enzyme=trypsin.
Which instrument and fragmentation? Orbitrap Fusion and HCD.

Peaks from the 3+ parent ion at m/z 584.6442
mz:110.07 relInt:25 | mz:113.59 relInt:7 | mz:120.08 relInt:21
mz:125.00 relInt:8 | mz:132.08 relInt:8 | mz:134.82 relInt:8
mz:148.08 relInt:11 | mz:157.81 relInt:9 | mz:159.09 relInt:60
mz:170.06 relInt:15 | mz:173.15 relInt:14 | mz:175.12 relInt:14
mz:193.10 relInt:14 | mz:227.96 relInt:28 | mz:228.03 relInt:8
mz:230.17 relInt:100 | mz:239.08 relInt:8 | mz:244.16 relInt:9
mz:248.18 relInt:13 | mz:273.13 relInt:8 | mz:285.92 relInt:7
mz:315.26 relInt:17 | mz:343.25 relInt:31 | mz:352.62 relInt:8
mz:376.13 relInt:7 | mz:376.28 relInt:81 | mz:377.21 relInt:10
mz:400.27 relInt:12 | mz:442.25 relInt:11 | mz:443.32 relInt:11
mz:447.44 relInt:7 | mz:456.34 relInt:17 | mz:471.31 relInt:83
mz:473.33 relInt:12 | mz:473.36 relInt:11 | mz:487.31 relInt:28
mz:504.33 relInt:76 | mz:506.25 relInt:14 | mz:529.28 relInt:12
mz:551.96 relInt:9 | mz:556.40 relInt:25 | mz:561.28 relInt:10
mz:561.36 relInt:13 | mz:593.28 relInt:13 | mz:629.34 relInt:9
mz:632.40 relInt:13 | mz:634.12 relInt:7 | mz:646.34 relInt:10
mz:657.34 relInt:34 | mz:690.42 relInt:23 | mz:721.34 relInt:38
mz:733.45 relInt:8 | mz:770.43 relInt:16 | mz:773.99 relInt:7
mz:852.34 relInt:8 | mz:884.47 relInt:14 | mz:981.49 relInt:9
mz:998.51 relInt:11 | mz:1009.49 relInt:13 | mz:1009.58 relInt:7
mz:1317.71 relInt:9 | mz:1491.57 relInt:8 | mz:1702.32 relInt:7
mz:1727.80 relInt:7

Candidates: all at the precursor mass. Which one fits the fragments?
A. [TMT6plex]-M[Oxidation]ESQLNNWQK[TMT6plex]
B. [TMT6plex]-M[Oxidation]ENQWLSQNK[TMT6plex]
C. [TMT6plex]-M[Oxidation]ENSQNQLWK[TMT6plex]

A, that is, [TMT6plex]-M[Oxidation]ESQLNNWQK[TMT6plex]. Matching b and y ions: 7 for A, 3 for B and 3 for C.

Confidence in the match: 99%
Fragment assignments: [(230.17, "cleaved tag"), (376.28, "y1"), (504.33, "y2"), (159.09, "immonium W"), (721.34, "b4"), (657.34, "b4-CH4SO"), (487.31, "y2-NH3"), (690.42, "y3"), (770.43, "b5-CH4SO"), (884.47, "b6-CH4SO"), (506.25, "b2"), (593.28, "b3"), (529.28, "b3-CH4SO"), (998.51, "b7-CH4SO"), (442.25, "b2-CH4SO"), (377.21, "b1"), (244.16, "y2-NH3++")]